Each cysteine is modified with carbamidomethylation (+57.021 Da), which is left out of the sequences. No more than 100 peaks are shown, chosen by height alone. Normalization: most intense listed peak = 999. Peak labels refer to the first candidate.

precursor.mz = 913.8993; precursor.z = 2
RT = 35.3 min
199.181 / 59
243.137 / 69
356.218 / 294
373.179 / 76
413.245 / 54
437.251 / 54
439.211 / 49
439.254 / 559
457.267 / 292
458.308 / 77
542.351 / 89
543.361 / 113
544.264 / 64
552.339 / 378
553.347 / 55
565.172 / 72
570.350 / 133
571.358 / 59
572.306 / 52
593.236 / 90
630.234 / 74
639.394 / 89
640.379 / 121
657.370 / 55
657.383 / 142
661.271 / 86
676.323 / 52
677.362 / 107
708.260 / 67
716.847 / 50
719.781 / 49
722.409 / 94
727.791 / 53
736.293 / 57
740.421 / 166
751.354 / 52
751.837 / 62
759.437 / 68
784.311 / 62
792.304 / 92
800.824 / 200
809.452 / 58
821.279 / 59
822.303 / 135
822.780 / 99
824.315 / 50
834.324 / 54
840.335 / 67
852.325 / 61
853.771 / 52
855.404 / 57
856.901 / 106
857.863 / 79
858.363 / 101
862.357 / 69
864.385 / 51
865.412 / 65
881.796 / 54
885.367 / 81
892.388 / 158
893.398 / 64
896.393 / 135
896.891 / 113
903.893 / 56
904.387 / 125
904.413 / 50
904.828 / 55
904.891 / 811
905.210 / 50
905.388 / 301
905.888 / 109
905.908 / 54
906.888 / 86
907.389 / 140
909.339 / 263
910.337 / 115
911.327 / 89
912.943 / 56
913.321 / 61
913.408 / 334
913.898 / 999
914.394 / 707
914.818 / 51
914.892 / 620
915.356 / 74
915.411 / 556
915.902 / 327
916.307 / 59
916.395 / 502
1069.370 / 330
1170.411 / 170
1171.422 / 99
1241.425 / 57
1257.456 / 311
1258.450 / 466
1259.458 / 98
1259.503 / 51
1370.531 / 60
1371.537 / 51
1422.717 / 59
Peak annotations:
913.898 → parent(2+)
904.891 → parent-18(2+)
914.394 → parent(2+)+i
914.892 → parent(2+)+2i
439.254 → b4-18
1258.450 → y10+i
552.339 → b5-18
1069.370 → y8
1257.456 → y10
905.388 → parent-18(2+)+i
356.218 → b3
457.267 → b4
909.339 → y7
800.824 → y13(2+)
1170.411 → y9
740.421 → b7-18
657.383 → b6
822.303 → y6
570.350 → b5
910.337 → y7+i
905.888 → parent-18(2+)+2i
1171.422 → y9+i
1259.458 → y10+2i
792.304 → y13-17(2+)
593.236 → y4
243.137 → int. LE
708.260 → y5
1370.531 → y11
199.181 → a2
571.358 → b5+i
736.293 → y12(2+)
553.347 → b5-18+i
1371.537 → y11+i
Candidate peptides:
* LLETISTCSNDCEER (0.70)
* LIETISTCSNDCEER (0.30)
Measured neutral mass: 1825.784 Da

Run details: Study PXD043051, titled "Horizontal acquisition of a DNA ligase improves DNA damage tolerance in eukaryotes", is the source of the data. Sample source (organism): Adineta vaga. Recorded for this sample: material: whole animal soluble protein extract. Peptides were produced with trypsin as the protease. The measurements were made on timsTOF Pro.